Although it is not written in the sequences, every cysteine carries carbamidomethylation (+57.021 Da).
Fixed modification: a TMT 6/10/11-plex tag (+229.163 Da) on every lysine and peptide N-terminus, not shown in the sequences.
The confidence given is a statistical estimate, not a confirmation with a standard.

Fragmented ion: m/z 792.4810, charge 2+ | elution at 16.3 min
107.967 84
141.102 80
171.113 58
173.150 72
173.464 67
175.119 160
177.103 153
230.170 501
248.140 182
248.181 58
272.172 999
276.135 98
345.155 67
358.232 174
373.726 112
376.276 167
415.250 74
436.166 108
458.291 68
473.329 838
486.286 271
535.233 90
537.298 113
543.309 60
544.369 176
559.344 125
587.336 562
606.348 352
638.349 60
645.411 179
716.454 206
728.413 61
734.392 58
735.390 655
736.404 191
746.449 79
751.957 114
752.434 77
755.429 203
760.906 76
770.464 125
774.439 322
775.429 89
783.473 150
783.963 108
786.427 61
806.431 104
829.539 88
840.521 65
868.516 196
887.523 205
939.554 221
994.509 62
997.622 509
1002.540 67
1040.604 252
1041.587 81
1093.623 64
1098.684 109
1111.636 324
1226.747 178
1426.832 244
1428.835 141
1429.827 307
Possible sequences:
- QGATPALATAPK (secure, 99%)
PTMs: only the fixed ones; Elemental formula: C65[13C]8H124N16[15N]2O20; Theoretical neutral mass: 1582.9448 Da; Share of listed intensity explained: 49%; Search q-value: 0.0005; Protein match: Nop domain-containing protein (CHLRE_10g441400v5, A0A2K3DAI9); Neutral mass: 1582.947 Da; Order taken from the database: P5-A6
Peak labels: 376.276 = y1; 473.329 = y2; 544.369 = y3; 645.411 = y4; 716.454 = y5; 829.539 = y6; 997.622 = y8; 1098.684 = y9; 1226.747 = y11; 358.232 = b1; 415.250 = b2; 486.286 = b3; 587.336 = b4; 755.429 = b6; 868.516 = b7; 939.554 = b8; 1040.604 = b9; 1111.636 = b10; 1093.623 = b10-H2O; 458.291 = a3; 559.344 = a4; 840.521 = a7; 783.473 = precursor-H2O 2+; 783.963 = precursor-NH3 2+; 230.170 = cleaved tag

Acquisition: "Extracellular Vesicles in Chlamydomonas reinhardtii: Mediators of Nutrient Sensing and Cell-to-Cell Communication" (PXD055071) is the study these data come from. Sample origin: Chlamydomonas reinhardtii. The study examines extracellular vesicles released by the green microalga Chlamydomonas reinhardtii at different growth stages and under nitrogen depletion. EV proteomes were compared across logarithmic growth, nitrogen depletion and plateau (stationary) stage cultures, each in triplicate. Recorded for this sample: material: extracellular vesicles from culture medium. Protease used: trypsin. Instrument = Orbitrap Fusion; fragmentation = HCD.